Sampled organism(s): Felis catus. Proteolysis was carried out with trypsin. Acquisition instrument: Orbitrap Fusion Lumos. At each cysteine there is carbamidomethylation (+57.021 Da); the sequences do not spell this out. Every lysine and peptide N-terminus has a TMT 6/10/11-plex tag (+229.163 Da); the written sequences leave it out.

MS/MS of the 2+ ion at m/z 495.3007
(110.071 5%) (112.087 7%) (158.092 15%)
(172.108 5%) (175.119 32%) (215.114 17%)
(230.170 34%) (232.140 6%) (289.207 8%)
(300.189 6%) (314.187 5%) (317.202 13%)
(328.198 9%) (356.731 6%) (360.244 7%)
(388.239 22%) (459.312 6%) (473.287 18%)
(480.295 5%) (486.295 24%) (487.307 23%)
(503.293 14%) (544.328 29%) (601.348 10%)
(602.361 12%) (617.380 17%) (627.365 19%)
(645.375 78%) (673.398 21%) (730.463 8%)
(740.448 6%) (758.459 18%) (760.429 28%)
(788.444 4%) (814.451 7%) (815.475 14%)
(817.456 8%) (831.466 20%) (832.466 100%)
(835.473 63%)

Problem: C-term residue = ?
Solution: R (arginine).

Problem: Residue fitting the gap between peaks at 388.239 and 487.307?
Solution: With a residue mass of 99.068, valine (V) matches the gap of 99.068.

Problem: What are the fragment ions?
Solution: y1 175.12 | y2 232.14 | y5 503.29 | y6 602.36 | y7 673.40 | b1 317.20 | b2 388.24 | b3 487.31 | b4 544.33 | b5 645.38 | b6 758.46 | b7 815.48 | y1-NH3 158.09 | y2-NH3 215.11 | y3-NH3 328.20 | b5-H2O 627.37 | b6-H2O 740.45 | a1 289.21 | a2 360.24 | a3 459.31 | a5 617.38 | a6 730.46 | prec-H2O(2+) 486.30 | immonium R-NH3 112.09 | whole tag 230.17

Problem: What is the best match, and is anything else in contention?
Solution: SAVGTIGR - confident

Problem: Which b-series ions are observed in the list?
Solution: b1, b2, b3, b4, b5, b6 and b7.

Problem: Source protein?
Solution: Lipocalin/cytosolic fatty-acid binding domain-containing protein (LOC109496317, A0ABI7VUI2), residues 102 to 109.

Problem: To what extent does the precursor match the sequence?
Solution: The error is 0.0 ppm relative to the theoretical m/z of 495.3007.